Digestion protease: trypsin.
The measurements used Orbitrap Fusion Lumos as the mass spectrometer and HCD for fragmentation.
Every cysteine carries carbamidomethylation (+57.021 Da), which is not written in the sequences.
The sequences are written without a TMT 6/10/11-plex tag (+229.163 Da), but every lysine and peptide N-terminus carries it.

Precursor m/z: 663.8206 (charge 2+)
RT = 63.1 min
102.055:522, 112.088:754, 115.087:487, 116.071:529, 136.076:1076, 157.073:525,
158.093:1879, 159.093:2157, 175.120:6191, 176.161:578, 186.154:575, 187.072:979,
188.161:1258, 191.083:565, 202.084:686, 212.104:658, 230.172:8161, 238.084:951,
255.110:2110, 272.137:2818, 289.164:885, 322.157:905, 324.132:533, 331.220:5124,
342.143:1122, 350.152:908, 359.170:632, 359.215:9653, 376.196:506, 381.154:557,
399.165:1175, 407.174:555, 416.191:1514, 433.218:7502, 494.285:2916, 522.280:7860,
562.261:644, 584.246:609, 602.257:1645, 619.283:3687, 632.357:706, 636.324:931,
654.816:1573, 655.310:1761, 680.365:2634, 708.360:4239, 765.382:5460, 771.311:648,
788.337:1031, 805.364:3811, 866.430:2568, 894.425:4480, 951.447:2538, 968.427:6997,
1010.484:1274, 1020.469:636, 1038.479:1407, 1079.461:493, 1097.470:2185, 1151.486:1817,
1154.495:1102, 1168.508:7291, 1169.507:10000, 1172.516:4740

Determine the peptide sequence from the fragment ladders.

The uncharged mass of the precursor at m/z 663.8206 (2+) is 1325.627 Da.

y series, reading in from the C-terminus, initial value water plus a proton (19.018):
y1 175.120: +156.102 = R
y2 289.164: +114.044 = N
y3 376.196: +87.032 = S
y4 433.218: +57.022 = G
y5 562.261: +129.043 = E
y6 619.283: +57.022 = G
y7 805.364: +186.081 = W
y8 968.427: +163.063 = Y
MH+ - last y ion: 358.21 = E with the terminal +229.16

b-ion ladder, read starting at the N-terminus, from a single proton (1.007):
b1 359.215: +358.208 = E with the terminal +229.16
b2 522.280: +163.065 = Y
b3 708.360: +186.080 = W
b4 765.382: +57.022 = G
b5 894.425: +129.043 = E
b6 951.447: +57.022 = G
b7 1038.479: +87.032 = S
Between the last b ion and the whole peptide (MH+ - H2O): 270.14 = a gap, perhaps N + R

The assignment is EYWGEGSNR, and calculation gives its mass as 1325.620 Da.

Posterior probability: 99%
Fragment annotation:
359.215 → b1
230.172 → tag ion
522.280 → b2
433.218 → y4
968.427 → y8
175.120 → y1
765.382 → b4
331.220 → a1
894.425 → b5
708.360 → b3
805.364 → y7
619.283 → y6
494.285 → a2
272.137 → y2-NH3
680.365 → a3
866.430 → a5
951.447 → b6
159.093 → immonium W
158.093 → y1-NH3
655.310 → precursor-NH3 2+
602.257 → y6-NH3
654.816 → precursor-H2O 2+
416.191 → y4-NH3
1038.479 → b7
1010.484 → a7
136.076 → immonium Y
788.337 → y7-NH3
187.072 → internal GE
350.152 → internal YW
322.157 → internal YW-CO
289.164 → y2
112.088 → immonium R-NH3
202.084 → internal SN
562.261 → y5
1020.469 → b7-H2O
359.170 → y3-NH3
407.174 → internal YWG
102.055 → immonium E
376.196 → y3